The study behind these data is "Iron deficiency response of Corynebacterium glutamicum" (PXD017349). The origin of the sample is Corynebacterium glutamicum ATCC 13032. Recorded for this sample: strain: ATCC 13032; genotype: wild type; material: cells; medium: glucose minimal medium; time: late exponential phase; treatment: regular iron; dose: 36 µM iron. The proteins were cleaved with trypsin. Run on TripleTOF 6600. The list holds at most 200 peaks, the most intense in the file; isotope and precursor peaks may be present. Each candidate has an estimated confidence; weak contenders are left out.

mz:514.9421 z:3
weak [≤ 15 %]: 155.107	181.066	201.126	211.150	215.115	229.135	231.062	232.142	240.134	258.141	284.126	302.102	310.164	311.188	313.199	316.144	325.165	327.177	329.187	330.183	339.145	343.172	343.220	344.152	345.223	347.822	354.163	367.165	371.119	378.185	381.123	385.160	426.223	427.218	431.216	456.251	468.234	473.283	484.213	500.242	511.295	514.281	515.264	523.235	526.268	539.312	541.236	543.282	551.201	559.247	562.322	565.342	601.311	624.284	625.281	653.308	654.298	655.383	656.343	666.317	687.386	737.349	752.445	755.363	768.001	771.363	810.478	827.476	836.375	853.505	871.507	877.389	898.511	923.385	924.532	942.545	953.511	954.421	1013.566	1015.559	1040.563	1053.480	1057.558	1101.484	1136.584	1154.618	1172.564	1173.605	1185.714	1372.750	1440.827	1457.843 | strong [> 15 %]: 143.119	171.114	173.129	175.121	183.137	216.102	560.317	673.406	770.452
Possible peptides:
1. GISLDDATPLSQLGR | 0.99
PTMs: none | Molecular formula: C65H111N19O24 | Precursor mass error: -0.3 ppm | Matched intensity: 60% | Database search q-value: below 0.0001 | Protein's organism: Corynebacterium glutamicum | Stretches of unproven order: G1-I2, L4-D5
Interpreted peaks: {"175.121": "y1", "232.142": "y2", "345.223": "y3", "473.283": "y4", "560.317": "y5", "673.406": "y6", "770.452": "y7", "871.507": "y8", "942.545": "y9", "1057.558": "y10", "171.114": "b2", "258.141": "b3", "215.115": "y2-17", "456.251": "y4-17", "543.282": "y5-17", "655.383": "y6-18", "752.445": "y7-18", "853.505": "y8-18", "924.532": "y9-18", "240.134": "b3-18", "654.298": "b7-18", "755.363": "b8-18", "143.119": "a2", "173.129": "internal IS-28", "201.126": "internal IS", "231.062": "internal DD", "302.102": "internal DDA"}